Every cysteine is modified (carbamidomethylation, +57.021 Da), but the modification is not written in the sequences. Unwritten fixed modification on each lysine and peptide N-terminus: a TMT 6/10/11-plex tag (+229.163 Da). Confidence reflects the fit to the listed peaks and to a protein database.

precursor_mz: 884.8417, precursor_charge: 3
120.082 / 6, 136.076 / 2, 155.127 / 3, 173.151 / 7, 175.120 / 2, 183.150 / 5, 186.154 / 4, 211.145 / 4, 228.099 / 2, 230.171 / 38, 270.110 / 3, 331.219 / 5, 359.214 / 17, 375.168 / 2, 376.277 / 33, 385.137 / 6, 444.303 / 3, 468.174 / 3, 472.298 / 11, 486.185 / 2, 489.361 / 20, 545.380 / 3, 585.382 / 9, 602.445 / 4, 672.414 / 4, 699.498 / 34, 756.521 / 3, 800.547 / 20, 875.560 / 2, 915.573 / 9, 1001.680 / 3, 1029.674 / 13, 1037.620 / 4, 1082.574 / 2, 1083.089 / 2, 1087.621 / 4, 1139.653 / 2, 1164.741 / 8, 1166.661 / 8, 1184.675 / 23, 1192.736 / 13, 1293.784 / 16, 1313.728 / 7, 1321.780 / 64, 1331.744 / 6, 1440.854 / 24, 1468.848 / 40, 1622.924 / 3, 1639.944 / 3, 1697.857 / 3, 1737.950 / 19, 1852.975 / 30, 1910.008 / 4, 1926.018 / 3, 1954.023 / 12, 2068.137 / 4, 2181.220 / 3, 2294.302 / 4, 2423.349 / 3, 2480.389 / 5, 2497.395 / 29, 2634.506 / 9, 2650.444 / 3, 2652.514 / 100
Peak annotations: p+ 2652.514; b7+ 1321.780; b8+ 1468.848; intact tag 230.171; y4+ 699.498; y1+ 376.277; b12+ 1852.975; a8+ 1440.854; y9+ 1184.675; y2+ 489.361; y5+ 800.547; b11+ 1737.950; b1+ 359.214; a7+ 1293.784; b5+ 1029.674; b6+ 1192.736; b13+ 1954.023; b2+ 472.298; y6+ 915.573; b3+ 585.382; y9-H2O+ 1166.661; a6+ 1164.741; y10-H2O+ 1313.728; y10+ 1331.744; internal PGDD 385.137; immonium F 120.082; a1+ 331.219; internal PI-CO 183.150; y8+ 1087.621; y3+ 602.445; internal PI 211.145; y16+ 2294.302; b4+ 672.414; y14+ 2068.137; a5+ 1001.680; a2+ 444.303; b10+ 1622.924; y15+ 2181.220; internal PGD 270.110; a13+ 1926.018; internal PGDDT 486.185; immonium Y 136.076
Possible identities:
1. ELLSKYEFPGDDTPIIK (prob. 0.99)
Modified residues: only the fixed ones | Formula: C115[13C]12H201N22[15N]3O35 | Theoretical neutral mass: 2651.5031 Da | Precursor error: +0.1 ppm | Explained intensity: 86% | Cleavages seen: 16 of 16 | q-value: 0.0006 | From protein: Elongation factor Tu (tuf1, Q0K5Z9) | Taxon: Cupriavidus necator | Residues the ladder does not order: none

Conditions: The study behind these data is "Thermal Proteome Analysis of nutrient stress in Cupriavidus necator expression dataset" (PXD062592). Organism: Cupriavidus necator H16. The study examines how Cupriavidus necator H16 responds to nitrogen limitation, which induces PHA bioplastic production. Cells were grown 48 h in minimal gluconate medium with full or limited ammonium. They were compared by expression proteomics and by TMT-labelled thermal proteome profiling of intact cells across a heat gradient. Sample conditions: strain: H16; material: cells. Digestion was done with trypsin. Spectra were acquired on Q Exactive. The software merged each recognised isotope cluster into one peak at charge 1.